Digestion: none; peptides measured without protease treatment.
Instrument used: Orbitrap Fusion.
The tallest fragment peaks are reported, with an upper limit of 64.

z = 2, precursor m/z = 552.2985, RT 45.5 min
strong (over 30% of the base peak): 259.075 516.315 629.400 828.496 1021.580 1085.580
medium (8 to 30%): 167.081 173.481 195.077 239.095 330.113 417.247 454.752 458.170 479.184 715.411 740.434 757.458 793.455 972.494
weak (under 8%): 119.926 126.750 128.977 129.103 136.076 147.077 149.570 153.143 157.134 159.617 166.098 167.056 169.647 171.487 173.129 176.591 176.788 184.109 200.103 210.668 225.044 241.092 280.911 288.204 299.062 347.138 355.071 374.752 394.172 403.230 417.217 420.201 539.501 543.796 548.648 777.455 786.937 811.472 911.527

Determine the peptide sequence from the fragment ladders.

The precursor at m/z 552.2985, charge 2+, has a neutral mass of 1102.582 Da.

The y series goes from the C-terminus, and its starting value is water plus a proton (19.018):
y2 288.204: +269.186 = a gap that could be L/I + R
y3 417.247: +129.043 = E
y4 516.315: +99.068 = V
y5 629.400: +113.085 = L/I
y6 757.458: +128.058 = Q
y7 828.496: +71.038 = A
From the end of the y ladder to the whole peptide (MH+): 275.09 = a gap that could be M(+15.99) + Q

b fragments, read from the N-terminus, starting with one proton (1.007):
b? 347.138: +346.131 = a stretch that the mass alone does not identify
b? 972.494: +625.356 = a stretch that the mass alone does not identify
Delta (MH+ - H2O - last b): 113.09 = L/I

Between the cleavages of b 972.494 and y 288.204, by the precursor mass: 156.10 = R

The steps fix <gap 275.09>AQLVERL, where a mass stands for residues that they leave open. L stands for leucine or isoleucine, which have the same mass.

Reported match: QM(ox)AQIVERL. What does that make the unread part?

275.09 Da is QM(ox), whose residues add up to 275.094.
Peptide mass: 1102.580 Da (calculated).

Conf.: 99%
Fragment assignments:
- 288.204: y2 +RL
- 417.247: y3 +E
- 516.315: y4 +V
- 629.400: y5 +I
- 757.458: y6 +Q
- 828.496: y7 +A
- 347.138: b3 +QM(ox)A
- 972.494: b8
- 740.434: y6-NH3
- 811.472: y7-NH3
- 911.527: y8-CH4SO
- 259.075: b2-NH3
- 330.113: b3-NH3
- 458.170: b4-NH3
- 200.103: int(AQ)